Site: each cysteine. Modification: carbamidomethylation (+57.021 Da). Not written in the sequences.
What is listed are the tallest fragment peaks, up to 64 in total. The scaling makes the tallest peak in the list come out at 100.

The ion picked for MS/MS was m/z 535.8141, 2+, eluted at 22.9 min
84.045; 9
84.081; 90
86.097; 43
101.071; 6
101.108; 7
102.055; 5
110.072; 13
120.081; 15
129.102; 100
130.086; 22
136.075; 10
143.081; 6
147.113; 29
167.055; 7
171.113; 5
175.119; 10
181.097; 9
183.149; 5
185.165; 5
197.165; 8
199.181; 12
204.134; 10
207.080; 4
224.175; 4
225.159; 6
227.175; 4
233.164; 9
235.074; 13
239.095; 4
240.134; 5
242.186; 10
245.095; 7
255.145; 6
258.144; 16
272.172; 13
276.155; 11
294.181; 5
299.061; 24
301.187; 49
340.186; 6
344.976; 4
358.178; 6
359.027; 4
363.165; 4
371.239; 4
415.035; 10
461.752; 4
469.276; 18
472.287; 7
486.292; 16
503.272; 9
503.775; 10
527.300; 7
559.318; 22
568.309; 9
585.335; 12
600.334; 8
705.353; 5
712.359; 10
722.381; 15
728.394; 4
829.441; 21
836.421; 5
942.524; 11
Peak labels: 84.045 Imm-E-H2O; 84.081 Imm-K-NH3; 86.097 Imm-L/I; 101.071 Imm-Q; 101.108 a1; 102.055 Imm-E; 129.102 y1-H2O; 130.086 y1-NH3; 147.113 y1; 224.175 b2-H2O; 225.159 b2-NH3; 242.186 b2; 258.144 y2-H2O; 276.155 y2; 340.186 internal-PLE; 486.292 y4; 527.300 prec-NH3++; 568.309 b5-NH3; 585.335 b5; 600.334 y5; 728.394 y6; 829.441 y7; 942.524 y8
Best candidate: KLTQNPLEK (confidence 0.99)
Mods: none; Formula: C47H83N13O15; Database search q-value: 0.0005; Neutral mass: 1069.614 Da; Residues whose order the peaks leave open: P6-L7

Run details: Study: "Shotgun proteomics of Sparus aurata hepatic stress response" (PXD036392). Source species: Sparus aurata. The sample: material: liver; trial: hypoxia; time: 48 h. Protease used: trypsin. Instrument used: Q Exactive.